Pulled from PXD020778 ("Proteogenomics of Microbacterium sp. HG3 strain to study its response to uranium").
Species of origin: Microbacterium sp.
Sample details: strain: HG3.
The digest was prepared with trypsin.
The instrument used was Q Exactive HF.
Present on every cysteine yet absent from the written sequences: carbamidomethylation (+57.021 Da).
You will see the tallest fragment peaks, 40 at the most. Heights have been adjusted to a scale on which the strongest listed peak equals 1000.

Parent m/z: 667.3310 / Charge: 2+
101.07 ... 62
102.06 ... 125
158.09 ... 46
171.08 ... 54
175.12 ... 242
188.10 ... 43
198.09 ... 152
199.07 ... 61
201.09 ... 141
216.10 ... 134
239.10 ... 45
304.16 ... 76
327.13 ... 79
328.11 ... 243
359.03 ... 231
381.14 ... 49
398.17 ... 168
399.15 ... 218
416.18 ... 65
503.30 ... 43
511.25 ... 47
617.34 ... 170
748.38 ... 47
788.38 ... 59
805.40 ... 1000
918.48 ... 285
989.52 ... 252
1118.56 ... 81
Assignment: QSEAIGMNSIQR, probability 99%
Mods: none
Formula: C53H92N18O20S
Theoretical neutral mass: 1332.6456 Da
Precursor mass error: +1.4 ppm
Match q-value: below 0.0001
Observed mass: 1332.647 Da
Fragment ions: 101.07 [a1]; 102.06 [imm(E)]; 158.09 [y1-NH3]; 175.12 [y1]; 188.10 [a2]; 198.09 [b2-H2O]; 199.07 [b2-NH3]; 201.09 [int EA]; 216.10 [b2]; 327.13 [b3-H2O]; 328.11 [b3-NH3]; 398.17 [b4-H2O]; 399.15 [b4-NH3]; 416.18 [b4]; 503.30 [y4]; 511.25 [b5-H2O]; 617.34 [y5]; 748.38 [y6]; 788.38 [y7-NH3]; 805.40 [y7]; 918.48 [y8]; 989.52 [y9]; 1118.56 [y10]